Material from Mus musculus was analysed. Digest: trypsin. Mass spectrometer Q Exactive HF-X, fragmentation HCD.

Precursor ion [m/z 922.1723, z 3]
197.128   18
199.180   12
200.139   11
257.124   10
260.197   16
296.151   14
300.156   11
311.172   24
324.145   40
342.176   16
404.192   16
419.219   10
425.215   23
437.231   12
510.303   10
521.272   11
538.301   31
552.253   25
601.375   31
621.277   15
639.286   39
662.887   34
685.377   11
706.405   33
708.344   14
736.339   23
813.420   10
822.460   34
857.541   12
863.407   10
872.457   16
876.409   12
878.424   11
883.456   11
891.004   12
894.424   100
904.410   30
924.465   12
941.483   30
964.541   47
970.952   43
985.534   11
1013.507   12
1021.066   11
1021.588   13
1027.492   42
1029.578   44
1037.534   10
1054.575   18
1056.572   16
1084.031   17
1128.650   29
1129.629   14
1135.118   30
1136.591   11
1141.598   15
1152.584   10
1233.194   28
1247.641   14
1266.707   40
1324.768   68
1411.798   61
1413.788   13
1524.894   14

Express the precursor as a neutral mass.
Taking the proton mass 1.00728 off the m/z and then multiplying by 3 gives 2763.495 Da.

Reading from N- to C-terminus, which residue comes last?
Residue: lysine (K).

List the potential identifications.
EGLPVNNIFQQISPVVGDKQPMILK
Estimated probability: 0.99
Alternatives: nothing close

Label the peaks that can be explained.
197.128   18 ?
199.180   12 ?
200.139   11 ?
257.124   10 ?
260.197   16 y2
296.151   14 ?
300.156   11 b3
311.172   24 int. PVN
324.145   40 ?
342.176   16 int. NNI
404.192   16 int. FQQ
419.219   10 ?
425.215   23 int. PVNN
437.231   12 ?
510.303   10 ?
521.272   11 ?
538.301   31 int. PVNNI
552.253   25 ?
601.375   31 y5
621.277   15 ?
639.286   39 ?
662.887   34 y12(2+)
685.377   11 ?
706.405   33 y13(2+)
708.344   14 ?
736.339   23 ?
813.420   10 ?
822.460   34 y22(3+)
857.541   12 ?
863.407   10 ?
872.457   16 ?
876.409   12 ?
878.424   11 ?
883.456   11 ?
891.004   12 y16(2+)
894.424   100 ?
904.410   30 ?
924.465   12 ?
941.483   30 ?
964.541   47 y17(2+)
970.952   43 ?
985.534   11 ?
1013.507   12 ?
1021.066   11 ?
1021.588   13 ?
1027.492   42 ?
1029.578   44 y9
1037.534   10 ?
1054.575   18 ?
1056.572   16 ?
1084.031   17 ?
1128.650   29 y10
1129.629   14 ?
1135.118   30 y20(2+)
1136.591   11 ?
1141.598   15 ?
1152.584   10 ?
1233.194   28 y22(2+)
1247.641   14 ?
1266.707   40 ?
1324.768   68 y12
1411.798   61 y13
1413.788   13 ?
1524.894   14 y14
Apparently also in the isolation window: GQGTDRLLSTESHDEVTNILQQPLALGYFVSTAK, 4+, precursor 922.98. Ions: y8 872.457, y9 985.534, y10 1056.572, y12 1266.707